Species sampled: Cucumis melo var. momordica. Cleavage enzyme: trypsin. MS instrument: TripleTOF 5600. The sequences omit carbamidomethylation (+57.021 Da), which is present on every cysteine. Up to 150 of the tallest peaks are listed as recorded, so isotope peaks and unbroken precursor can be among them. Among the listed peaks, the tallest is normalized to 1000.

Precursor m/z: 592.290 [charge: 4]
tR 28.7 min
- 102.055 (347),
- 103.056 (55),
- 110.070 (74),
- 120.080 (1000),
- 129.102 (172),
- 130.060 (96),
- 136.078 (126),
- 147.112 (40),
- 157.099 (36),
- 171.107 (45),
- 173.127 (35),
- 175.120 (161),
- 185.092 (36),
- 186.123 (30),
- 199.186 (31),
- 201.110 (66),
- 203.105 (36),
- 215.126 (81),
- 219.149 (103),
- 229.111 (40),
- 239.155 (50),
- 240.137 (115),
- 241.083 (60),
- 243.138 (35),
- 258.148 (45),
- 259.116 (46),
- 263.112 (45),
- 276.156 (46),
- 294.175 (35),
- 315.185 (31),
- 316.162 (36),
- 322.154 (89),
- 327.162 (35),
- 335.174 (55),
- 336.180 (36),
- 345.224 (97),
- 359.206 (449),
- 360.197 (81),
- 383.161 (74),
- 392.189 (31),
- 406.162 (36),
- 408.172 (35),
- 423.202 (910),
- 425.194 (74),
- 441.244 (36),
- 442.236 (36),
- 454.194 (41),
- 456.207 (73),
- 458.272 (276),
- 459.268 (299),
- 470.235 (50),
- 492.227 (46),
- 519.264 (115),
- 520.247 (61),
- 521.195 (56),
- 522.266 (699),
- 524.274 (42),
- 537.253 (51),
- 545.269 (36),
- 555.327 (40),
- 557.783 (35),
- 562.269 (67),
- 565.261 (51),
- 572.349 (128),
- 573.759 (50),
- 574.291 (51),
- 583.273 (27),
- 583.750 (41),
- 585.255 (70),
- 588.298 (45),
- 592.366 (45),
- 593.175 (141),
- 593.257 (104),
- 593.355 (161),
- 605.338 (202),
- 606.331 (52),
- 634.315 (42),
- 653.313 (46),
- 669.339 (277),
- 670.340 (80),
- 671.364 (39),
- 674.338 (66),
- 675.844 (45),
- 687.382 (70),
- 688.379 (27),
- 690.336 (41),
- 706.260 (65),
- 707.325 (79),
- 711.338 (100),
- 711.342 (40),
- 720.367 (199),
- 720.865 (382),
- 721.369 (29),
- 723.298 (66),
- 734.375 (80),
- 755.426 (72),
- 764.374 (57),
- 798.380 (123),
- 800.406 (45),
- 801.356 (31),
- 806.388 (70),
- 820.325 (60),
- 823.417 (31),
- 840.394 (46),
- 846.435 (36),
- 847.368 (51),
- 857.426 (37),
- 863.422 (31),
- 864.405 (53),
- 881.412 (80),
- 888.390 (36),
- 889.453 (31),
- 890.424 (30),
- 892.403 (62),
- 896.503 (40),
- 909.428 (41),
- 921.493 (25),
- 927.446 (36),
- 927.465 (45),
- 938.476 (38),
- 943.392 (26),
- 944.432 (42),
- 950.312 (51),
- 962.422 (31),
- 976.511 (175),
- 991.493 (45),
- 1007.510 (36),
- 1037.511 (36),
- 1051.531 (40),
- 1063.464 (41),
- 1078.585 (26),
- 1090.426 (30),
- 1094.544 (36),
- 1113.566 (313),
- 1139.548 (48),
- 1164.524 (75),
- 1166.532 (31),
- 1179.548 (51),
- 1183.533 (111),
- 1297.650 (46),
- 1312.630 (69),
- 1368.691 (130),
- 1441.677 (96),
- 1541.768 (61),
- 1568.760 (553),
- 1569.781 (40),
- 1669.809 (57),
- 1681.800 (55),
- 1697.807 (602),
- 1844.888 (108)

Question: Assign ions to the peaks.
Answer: 175.120 = y1 | 322.154 = y2 | 423.202 = y3 | 522.266 = y4 | 669.339 = y5 | 335.174 = y5^2+ | 798.380 = y6 | 863.422 = b8 | 976.511 = b9 | 1113.566 = b10 | 1297.650 = b12 | 1368.691 = b13 | 720.367 = b14^2+ | 1568.760 = b15 | 1697.807 = b16 | 1844.888 = b17 | 359.206 = y3-CH4SO | 458.272 = y4-CH4SO | 605.338 = y5-CH4SO | 240.137 = b2-NH3 | 120.080 = b2-H2O^2+ | 675.844 = b13-H2O^2+ | 840.394 = b16-H2O^2+ | 1669.809 = a16 | 129.102 = internal VG-CO | 157.099 = internal VG | 185.092 = internal PS | 406.162 = internal EEF | 456.207 = internal PSAAE | 585.255 = internal PSAAEE | 102.055 = E immonium | 110.070 = H immonium | 670.340 = y5 isotope

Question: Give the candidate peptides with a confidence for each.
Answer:
1. KQFDSTVGIHPSAAEEFVTM(ox)R [very high, 99%]

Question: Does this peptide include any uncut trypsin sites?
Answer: 1 missed: after K1.

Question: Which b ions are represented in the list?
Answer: b8, b9, b10, b12, b13, b14, b15, b16 and b17.